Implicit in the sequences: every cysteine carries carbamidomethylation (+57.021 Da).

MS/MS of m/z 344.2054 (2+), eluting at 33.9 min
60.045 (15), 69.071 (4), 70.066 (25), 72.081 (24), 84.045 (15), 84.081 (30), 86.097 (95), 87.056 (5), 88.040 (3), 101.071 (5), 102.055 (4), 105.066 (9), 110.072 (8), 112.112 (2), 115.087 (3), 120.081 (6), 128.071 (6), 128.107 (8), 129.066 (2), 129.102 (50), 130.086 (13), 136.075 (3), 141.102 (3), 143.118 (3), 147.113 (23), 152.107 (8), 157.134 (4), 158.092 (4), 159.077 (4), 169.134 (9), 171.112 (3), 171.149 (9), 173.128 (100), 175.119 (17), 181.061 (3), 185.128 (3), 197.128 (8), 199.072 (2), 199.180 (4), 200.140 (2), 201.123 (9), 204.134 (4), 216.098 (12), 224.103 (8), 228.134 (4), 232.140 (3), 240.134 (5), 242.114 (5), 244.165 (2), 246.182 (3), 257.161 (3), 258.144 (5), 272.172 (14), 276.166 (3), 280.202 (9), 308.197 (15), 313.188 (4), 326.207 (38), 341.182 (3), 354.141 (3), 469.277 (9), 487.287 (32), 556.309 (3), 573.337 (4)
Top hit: SIGSPVK [0.70]; something unlisted [0.30]
Peak identities: 60.05 a1, 70.07 imm. P, 72.08 imm. V, 84.08 imm. K-NH3, 86.10 imm. L/I, 129.10 y1-H2O, 130.09 y1-NH3, 143.12 internal IG-CO, 147.11 y1, 169.13 internal PV-CO, 171.11 internal IG, 173.13 a2, 197.13 internal PV, 201.12 b2, 224.10 internal GSP-H2O, 240.13 b3-H2O, 242.11 internal GSP, 246.18 y2, 258.14 b3, 326.21 y3-NH3, 341.18 internal GSPV, 469.28 y5-H2O, 487.29 y5

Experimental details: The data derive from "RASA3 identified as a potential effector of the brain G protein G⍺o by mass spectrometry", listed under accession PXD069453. Sample origin: Mus musculus. The sample: material: whole brain lysate immunoprecipitate; treatment: anti-Gαo IP, GDP; dose: 100 µM nucleotide; extract: gel plug in-gel tryptic digest. Peptides were generated by digestion with trypsin. MS used: Q Exactive Plus.